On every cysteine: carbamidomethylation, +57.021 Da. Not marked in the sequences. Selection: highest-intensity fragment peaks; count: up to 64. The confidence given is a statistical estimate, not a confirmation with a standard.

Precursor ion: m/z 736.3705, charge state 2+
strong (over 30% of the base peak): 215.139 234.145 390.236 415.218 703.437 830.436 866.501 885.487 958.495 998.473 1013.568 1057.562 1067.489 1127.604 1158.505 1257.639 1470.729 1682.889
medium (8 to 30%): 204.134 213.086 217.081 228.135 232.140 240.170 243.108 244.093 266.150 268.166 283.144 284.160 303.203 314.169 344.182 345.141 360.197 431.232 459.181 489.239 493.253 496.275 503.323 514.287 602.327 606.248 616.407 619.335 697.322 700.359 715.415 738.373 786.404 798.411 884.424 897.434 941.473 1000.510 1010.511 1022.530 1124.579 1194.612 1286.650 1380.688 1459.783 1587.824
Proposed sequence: TDQNFYSLLGVSK
How sure: fairly high
Also possible: none
PTMs: none | Monoisotopic mass: 1470.7355 Da | Matched intensity: 25% | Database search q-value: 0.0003 | Source protein: DnaJ homolog subfamily C member 10 (Dnajc10, Q9DC23) | Protein positions: 32-44 | Measured neutral mass: 1470.726 Da | Termini: one end was not made by the enzyme | Residues the ladder does not order: T1-D2, G10-V11, S12-K13
Peak labels: 234.15 y2 | 390.24 y4 | 503.32 y5 | 616.41 y6 | 703.44 y7 | 866.50 y8 | 1013.57 y9 | 1127.60 y10 | 217.08 b2 | 345.14 b3 | 459.18 b4 | 606.25 b5 | 619.34 y11-H2O 2+

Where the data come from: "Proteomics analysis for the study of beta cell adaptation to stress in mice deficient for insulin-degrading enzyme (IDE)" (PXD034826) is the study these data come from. Species sampled: Mus musculus. For digestion, trypsin was used. The peptides were measured on timsTOF. These are deconvoluted peaks, so an ion of higher charge, the precursor included, can appear at its 1+ m/z.